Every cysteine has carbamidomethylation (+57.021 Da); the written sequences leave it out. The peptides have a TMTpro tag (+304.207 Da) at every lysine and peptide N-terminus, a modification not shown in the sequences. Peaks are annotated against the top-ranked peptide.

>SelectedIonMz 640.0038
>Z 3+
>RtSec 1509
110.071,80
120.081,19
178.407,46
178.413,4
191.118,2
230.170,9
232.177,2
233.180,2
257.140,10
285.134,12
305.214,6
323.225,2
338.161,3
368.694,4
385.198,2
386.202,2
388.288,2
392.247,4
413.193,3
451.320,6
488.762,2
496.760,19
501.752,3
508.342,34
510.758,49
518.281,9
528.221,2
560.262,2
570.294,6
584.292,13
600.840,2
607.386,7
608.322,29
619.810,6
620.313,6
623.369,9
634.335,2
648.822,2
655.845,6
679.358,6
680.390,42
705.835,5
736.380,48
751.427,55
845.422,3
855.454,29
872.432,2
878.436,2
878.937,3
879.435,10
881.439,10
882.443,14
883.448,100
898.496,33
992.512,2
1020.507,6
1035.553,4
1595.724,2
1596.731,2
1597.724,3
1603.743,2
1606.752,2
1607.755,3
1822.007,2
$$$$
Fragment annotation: 451.320 = y1, 508.342 = y2, 623.369 = y3, 680.390 = y4, 751.427 = y5, 898.496 = y6, 1035.553 = y7, 518.281 = y7(2+), 655.845 = y10(2+), 392.247 = b1, 608.322 = b3, 679.358 = b4, 736.380 = b5, 883.448 = b6, 1020.507 = b7, 510.758 = b7(2+), 584.292 = b8(2+), 619.810 = b9(2+), 705.835 = b11(2+), 501.752 = b7-18(2+), 855.454 = a6, 992.512 = a7, 257.140 = internal-FH-28, 285.134 = internal-FH, 413.193 = internal-AGFH, 110.071 = immonium H, 120.081 = immonium F, 305.214 = tag ion, 620.313 = b9(2+)+i
Interpretation: STDAGFHFAGDGK
Estimated confidence: confident
PTMs: only the fixed ones
Elemental formula: C73[13C]14H130N18[15N]4O26
Calculated monoisotopic mass: 1916.9878 Da
Bond coverage: 11 of 12
Protein match: Integrin beta-1 (ITGB1, P05556)
Location: 277-289
Neutral mass: 1916.990 Da
Order taken from the database: T2-D3

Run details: The sample is from Homo sapiens. Conditions of this sample: strain: HCT116; material: cell lysate; extract: soluble fraction after 48-58 °C heat gradient; multiplexed treatments: water control, O-acetyl-ADP-ribose, ADP-ribose, nicotinamide, NAD, AMP (1 mM each). The protein sample was treated with trypsin for digestion. Fragmentation was carried out by HCD, with Orbitrap Fusion Lumos as the instrument.